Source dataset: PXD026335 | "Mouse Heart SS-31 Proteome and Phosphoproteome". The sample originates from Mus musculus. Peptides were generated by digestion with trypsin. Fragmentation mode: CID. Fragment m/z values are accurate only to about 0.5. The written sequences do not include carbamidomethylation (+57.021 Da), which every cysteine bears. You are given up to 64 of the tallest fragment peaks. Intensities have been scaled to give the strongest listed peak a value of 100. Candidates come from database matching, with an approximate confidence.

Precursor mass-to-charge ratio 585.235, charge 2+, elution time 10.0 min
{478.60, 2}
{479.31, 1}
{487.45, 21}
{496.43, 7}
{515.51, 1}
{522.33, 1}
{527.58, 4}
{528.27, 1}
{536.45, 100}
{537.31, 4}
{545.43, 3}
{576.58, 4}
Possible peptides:
* RRS[Phospho]S[Phospho]ANYR (outside chance)
* RRS[Phospho]SANY[Phospho]R (outside chance)
* RRSS[Phospho]ANY[Phospho]R (outside chance)
Localization is not certain.
Precursor neutral mass: 1168.455 Da
Peak identities for the leading candidate:
parent-H3PO4++: 536.45